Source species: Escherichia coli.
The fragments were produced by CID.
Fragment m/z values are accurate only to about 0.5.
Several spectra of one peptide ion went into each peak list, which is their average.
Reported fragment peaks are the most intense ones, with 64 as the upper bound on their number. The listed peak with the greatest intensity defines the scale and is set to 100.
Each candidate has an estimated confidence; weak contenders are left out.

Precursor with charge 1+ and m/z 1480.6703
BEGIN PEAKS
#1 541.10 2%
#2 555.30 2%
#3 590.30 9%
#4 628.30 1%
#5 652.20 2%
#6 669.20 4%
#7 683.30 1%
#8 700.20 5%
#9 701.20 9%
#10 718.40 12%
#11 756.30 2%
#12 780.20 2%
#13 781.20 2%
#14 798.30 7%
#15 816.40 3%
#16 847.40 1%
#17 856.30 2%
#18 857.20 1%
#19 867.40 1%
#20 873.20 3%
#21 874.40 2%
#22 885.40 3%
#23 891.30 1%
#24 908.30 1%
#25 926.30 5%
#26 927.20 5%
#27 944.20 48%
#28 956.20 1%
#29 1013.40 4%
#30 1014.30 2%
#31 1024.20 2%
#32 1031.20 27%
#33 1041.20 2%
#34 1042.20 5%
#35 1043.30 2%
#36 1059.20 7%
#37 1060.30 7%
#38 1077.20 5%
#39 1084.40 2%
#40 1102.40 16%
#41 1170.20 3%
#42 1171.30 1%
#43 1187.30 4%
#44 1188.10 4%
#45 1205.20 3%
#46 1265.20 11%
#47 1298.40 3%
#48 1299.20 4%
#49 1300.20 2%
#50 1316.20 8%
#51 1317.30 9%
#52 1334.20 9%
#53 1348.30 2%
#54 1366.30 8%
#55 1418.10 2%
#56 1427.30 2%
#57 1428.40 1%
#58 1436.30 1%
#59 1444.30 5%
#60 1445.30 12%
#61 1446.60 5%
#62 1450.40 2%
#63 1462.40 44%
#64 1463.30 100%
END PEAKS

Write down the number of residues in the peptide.
Its length is 12 residues.

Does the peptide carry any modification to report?
No, none to report.

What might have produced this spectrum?
NTYASPEQWQEK
P(correct): 99%

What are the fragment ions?
590.30 (y4) | 701.20 (y5-NH3) | 944.20 (y7) | 1031.20 (y8) | 1059.20 (b9-H2O) | 1102.40 (y9) | 1187.30 (b10-H2O) | 1265.20 (y10) | 1316.20 (b11-H2O) | 1334.20 (b11) | 1366.30 (y11) | 1462.40 (precursor-H2O) | 1463.30 (precursor-NH3)

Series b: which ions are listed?
b11.

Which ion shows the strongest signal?
m/z 1463.30 is due to precursor-NH3, that is, the whole peptide after loss of ammonia.

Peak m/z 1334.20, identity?
Assignment for m/z 1334.20: b11, i.e. the first 11 residues (NTYASPEQWQE), charge 1+.

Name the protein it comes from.
Phosphoenolpyruvate carboxykinase (ATP) (pckA, P22259), residues 498 to 509.